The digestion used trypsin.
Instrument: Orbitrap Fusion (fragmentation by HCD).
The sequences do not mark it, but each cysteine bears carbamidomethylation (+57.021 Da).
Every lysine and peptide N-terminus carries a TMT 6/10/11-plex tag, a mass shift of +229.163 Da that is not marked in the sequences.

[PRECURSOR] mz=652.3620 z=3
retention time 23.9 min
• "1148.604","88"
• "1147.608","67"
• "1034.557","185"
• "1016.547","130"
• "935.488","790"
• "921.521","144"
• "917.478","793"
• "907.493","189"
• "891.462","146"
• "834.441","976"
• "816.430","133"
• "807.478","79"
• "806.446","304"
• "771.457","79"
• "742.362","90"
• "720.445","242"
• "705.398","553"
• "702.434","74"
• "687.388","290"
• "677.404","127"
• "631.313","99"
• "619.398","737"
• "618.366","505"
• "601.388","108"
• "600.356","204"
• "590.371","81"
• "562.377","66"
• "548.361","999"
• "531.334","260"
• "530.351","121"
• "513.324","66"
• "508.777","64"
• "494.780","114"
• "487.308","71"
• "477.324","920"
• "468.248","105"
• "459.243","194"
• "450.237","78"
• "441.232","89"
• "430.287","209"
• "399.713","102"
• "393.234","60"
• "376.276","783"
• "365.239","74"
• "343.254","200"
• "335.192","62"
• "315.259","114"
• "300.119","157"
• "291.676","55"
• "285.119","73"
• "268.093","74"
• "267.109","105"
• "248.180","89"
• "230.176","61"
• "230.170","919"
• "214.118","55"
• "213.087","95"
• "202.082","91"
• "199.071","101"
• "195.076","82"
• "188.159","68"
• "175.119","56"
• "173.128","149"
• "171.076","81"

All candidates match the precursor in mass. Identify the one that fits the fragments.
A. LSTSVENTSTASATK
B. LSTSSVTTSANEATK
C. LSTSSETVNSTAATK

The answer is C.

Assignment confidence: 0.99
Peak annotations: 202.08 = internal-NS | 214.12 = internal-VN | 230.17 = cleaved tag | 315.26 = a1+ | 343.25 = b1+ | 376.28 = y1+ | 430.29 = b2+ | 477.32 = y2+ | 513.32 = b3-H2O+ | 530.35 = y3-H2O+ | 531.33 = b3+ | 548.36 = y3+ | 590.37 = a4+ | 600.36 = b4-H2O+ | 601.39 = y4-H2O+ | 618.37 = b4+ | 619.40 = y4+ | 677.40 = a5+ | 687.39 = b5-H2O+ | 702.43 = y5-H2O+ | 705.40 = b5+ | 720.45 = y5+ | 806.45 = a6+ | 807.48 = y6+ | 816.43 = b6-H2O+ | 834.44 = b6+ | 907.49 = a7+ | 917.48 = b7-H2O+ | 921.52 = y7+ | 935.49 = b7+ | 1016.55 = b8-H2O+ | 1034.56 = b8+ | 1148.60 = b9+